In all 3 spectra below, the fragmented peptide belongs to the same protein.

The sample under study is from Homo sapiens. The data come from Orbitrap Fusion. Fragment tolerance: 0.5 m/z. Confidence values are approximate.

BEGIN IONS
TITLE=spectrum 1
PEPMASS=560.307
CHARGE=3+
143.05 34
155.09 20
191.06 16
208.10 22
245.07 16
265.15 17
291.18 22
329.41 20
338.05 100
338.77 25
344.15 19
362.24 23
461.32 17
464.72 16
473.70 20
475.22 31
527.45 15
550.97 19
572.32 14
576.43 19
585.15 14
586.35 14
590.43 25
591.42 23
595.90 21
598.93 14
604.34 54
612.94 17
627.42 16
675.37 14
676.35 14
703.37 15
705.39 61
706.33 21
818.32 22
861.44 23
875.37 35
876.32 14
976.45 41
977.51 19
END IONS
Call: R[Label:13C(6)15N(4)]K[Label:13C(6)15N(2)]GDEVDGVDEVAK[Label:13C(6)15N(2)]K[Label:13C(6)15N(2)] (almost certain, 99%)
Peaks accounted for: 705.39 is y6, 604.34 is b5, 976.45 is y9, 875.37 is b8, 475.22 is b4, 590.43 is y5, 362.24 is y3, 861.44 is y8, 291.18 is y2, 818.32 is b7, 706.33 is y6 iso1, 155.09 is y1, 977.51 is y9 iso1, 461.32 is y4, 703.37 is b6, 876.32 is b8 iso1, 572.32 is y5-H2O, 675.37 is a6

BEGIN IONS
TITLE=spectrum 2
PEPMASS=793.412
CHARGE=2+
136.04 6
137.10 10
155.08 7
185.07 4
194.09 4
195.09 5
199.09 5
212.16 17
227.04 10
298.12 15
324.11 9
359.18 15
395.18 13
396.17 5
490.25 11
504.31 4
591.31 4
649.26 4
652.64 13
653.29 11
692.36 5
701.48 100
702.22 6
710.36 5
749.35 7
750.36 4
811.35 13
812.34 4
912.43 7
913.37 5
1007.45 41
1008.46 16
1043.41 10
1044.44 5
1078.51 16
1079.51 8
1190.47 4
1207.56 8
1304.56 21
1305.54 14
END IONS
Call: IAPPEAPVTGYMFGK[Label:13C(6)15N(2)] (almost certain, 99%)
Peaks accounted for: 701.48 is y13++, 1007.45 is y9, 1304.56 is y12, 212.16 is y2, 1008.46 is y9 iso1, 1078.51 is y10, 359.18 is y3, 1305.54 is y12 iso1, 811.35 is y7, 652.64 is y12++, 653.29 is y5, 490.25 is y4 or b5-H2O, 137.10 is y1-H2O, 1079.51 is y10 iso1, 1207.56 is y11, 155.08 is y1, 136.04 is imm Y, 195.09 is y2-NH3, 710.36 is y6, 194.09 is y2-H2O, 812.34 is y7 iso1, 185.07 is b2, 1190.47 is y11-NH3, 504.31 is y9++

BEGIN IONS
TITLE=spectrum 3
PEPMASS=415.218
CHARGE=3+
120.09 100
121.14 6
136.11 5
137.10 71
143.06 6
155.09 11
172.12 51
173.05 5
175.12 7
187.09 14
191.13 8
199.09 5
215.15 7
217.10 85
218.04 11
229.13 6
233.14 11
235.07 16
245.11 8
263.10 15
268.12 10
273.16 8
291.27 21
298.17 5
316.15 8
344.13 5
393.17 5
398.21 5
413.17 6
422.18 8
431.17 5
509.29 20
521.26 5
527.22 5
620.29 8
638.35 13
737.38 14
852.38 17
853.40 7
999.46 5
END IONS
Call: MIFDVESMK[Label:13C(6)15N(2)]K[Label:13C(6)15N(2)] (almost certain, 99%)
Peaks accounted for: 120.09 is imm F, 217.10 is a2, 137.10 is y1-H2O, 291.27 is y2, 509.29 is y4, 852.38 is y7, 737.38 is y6, 638.35 is y5, 155.09 is y1, 245.11 is b2, 422.18 is y3, 273.16 is y2-H2O, 620.29 is y5-H2O, 853.40 is y7 iso1, 999.46 is y8

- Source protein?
  Poly [ADP-ribose] polymerase 1 (PARP1, P09874).

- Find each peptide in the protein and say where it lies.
  RKGDEVDGVDEVAKK (208-222), MIFDVESMKK (675-684), IAPPEAPVTGYMFGK (879-893).

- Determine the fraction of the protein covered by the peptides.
  40 out of 1014 residues (4%).